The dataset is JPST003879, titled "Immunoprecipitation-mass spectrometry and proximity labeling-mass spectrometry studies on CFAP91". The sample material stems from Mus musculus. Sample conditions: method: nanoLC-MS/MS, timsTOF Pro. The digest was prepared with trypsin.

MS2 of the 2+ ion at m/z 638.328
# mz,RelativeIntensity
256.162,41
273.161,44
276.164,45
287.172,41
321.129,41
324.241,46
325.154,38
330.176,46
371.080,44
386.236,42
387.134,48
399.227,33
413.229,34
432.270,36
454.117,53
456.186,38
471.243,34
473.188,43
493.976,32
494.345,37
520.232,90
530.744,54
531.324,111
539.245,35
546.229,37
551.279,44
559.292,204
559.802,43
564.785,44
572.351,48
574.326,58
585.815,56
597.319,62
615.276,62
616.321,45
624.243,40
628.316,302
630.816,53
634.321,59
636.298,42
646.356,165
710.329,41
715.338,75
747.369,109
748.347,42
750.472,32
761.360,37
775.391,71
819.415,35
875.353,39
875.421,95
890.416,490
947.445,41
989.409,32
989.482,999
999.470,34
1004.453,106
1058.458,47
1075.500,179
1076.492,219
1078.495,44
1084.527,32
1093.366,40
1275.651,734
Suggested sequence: (cam)-TKVDEDLAATR
Posterior probability: 80%
Close rivals: something unlisted [20%]
Fragment matches: 989.482: y9, 1275.651: p, 890.416: y8, 559.292: y10++, 646.356: y6, 531.324: y5, 775.391: y7, 330.176: y3-NH3, 276.164: y2, 551.279: b10++, 473.188: int DEDL, 386.236: b3, 256.162: int LAA, 287.172: b2, 1084.527: b10-NH3